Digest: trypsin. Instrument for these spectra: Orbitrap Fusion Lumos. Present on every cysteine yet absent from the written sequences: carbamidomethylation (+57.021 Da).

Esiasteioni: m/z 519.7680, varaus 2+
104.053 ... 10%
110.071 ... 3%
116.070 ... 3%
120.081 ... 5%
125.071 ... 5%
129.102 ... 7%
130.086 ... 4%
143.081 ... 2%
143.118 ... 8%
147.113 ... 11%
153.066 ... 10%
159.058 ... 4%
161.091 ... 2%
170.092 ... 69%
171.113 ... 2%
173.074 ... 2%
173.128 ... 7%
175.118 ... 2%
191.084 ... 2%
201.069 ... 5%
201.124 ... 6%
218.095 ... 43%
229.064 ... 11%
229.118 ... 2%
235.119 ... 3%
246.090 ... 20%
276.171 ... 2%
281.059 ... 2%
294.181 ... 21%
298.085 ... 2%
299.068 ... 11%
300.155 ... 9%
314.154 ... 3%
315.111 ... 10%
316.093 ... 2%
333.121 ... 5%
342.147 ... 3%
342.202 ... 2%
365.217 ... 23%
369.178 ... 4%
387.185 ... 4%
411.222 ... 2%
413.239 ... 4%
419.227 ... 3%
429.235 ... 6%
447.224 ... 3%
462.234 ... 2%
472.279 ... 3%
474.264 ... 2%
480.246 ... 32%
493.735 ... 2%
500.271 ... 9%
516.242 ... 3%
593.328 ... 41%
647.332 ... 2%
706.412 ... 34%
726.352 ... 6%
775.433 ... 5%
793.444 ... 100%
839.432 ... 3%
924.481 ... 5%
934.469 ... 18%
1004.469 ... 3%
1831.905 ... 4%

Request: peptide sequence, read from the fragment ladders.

In neutral form, the 2+ precursor at m/z 519.7680 has a mass of 1037.521 Da.

y ions read from the C-terminal end; the starting point is water plus a proton (19.018):
y1 147.113: +128.095 = K
y2 294.181: +147.068 = F
y3 365.217: +71.036 = A
y4 480.246: +115.029 = D
y5 593.328: +113.082 = L/I
y6 706.412: +113.084 = L/I
y7 793.444: +87.032 = S
y8 924.481: +131.037 = M
Remainder from the last y ion to MH+: 114.05 = N

In the b series, reading runs from the N-terminus and begins at a proton (1.007):
b2 246.090: +245.083 = a gap that may be M + N (this step gives no order)
b3 333.121: +87.031 = S

The matched sequence, NMSIIDAFK, has a theoretical mass of 1037.522 Da. Telling L from I takes more than these masses.

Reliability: 99%
Fragment ions: {"104.053": "imm M", "120.081": "imm F", "129.102": "y1-H2O", "130.086": "y1-NH3", "147.113": "y1", "173.128": "int. SI-CO", "201.124": "int. SI", "218.095": "a2", "229.064": "b2-NH3", "229.118": "int. ID", "246.090": "b2", "276.171": "y2-H2O", "294.181": "y2", "300.155": "int. IDA", "315.111": "b3-H2O", "316.093": "b3-NH3", "333.121": "b3", "342.202": "int. IID", "365.217": "y3", "413.239": "int. IIDA", "429.235": "int. SIID", "447.224": "int. IDAF", "462.234": "y4-H2O", "480.246": "y4", "593.328": "y5", "706.412": "y6", "775.433": "y7-H2O", "793.444": "y7", "924.481": "y8"}